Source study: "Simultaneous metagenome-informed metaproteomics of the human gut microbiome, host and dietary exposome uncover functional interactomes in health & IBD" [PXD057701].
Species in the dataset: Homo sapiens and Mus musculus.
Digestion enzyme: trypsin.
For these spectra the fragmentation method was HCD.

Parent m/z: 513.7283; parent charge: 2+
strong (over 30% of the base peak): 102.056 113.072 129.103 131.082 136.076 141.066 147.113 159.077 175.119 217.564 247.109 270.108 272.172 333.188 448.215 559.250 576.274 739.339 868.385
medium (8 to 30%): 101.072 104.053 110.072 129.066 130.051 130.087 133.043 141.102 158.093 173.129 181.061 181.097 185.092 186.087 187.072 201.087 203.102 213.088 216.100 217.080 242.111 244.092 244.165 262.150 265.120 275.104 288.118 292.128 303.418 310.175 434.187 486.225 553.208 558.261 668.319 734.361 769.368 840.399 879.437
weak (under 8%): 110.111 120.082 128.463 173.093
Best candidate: GTEYQDASR
Est. probability: 0.99
Not ruled out: none found
PTMs: none
Share of listed intensity explained: 56%
Bond coverage: 7 of 8
Protein match: Calcium/manganese antiporter SLC30A10 (Slc30a10, Q3UVU3)
Residues: 348-356
Organism: Mus musculus
Matched peaks: immonium Q 101.072, immonium E 102.056, a2 131.082, immonium Y 136.076, b2-H2O 141.066, y1-NH3 158.093, b2 159.077, y1 175.119, int DA 187.072, y4-NH3++ 216.100, int QD 244.092, y2 262.150, b3-H2O 270.108, b3 288.118, int YQ 292.128, y3 333.188, y4 448.215, y5-H2O 558.261, y5-NH3 559.250, y5 576.274, y6 739.339, y7 868.385